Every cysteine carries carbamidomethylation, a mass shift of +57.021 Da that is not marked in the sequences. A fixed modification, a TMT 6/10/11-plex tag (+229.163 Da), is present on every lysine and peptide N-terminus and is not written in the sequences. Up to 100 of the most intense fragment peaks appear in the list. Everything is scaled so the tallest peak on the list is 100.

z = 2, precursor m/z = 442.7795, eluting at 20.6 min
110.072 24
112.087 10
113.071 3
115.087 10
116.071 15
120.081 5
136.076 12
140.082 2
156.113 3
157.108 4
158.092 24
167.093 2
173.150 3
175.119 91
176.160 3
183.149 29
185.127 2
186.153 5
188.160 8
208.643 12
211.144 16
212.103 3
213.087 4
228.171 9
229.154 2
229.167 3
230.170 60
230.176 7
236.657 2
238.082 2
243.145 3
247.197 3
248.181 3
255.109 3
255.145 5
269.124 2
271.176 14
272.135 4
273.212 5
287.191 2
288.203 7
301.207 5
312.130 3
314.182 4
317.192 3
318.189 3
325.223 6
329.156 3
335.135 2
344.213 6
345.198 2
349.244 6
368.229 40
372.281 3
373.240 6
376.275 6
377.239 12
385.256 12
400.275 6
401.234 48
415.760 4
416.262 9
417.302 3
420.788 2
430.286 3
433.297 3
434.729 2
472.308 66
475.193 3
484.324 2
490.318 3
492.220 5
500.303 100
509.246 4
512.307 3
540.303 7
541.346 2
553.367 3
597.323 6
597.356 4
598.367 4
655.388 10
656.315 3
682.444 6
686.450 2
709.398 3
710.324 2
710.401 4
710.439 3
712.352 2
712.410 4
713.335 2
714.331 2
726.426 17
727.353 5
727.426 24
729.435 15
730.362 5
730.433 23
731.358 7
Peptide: GGGVPLR (almost certain)
Mods: only the fixed ones
Chemical formula: C36[13C]4H70N11[15N]O10
Theoretical neutral mass: 883.5442 Da
Explained intensity: 52%
Observed mass: 883.544 Da
Assigned peaks: [(112.087, "R-NH3 immonium"), (157.108, "y_1-H2O"), (158.092, "y_1-NH3"), (175.119, "y_1"), (230.170, "cleaved tag"), (271.176, "y_5++"), (287.191, "b_1"), (288.203, "y_2"), (344.213, "b_2"), (368.229, "y_3-NH3"), (373.240, "a_3"), (385.256, "y_3"), (401.234, "b_3"), (472.308, "a_4"), (484.324, "y_4"), (500.303, "b_4"), (541.346, "y_5"), (597.356, "b_5"), (598.367, "y_6"), (682.444, "a_6"), (710.439, "b_6")]

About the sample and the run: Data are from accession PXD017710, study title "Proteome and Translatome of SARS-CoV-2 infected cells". The sample derives from Homo sapiens. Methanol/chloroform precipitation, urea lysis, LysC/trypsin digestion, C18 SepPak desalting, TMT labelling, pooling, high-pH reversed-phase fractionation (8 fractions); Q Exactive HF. Experimental condition: run type: fraction series; material: cells; fraction: 4. The proteins underwent trypsin digestion. For these measurements the instrument was Q Exactive HF and fragmentation was done by HCD.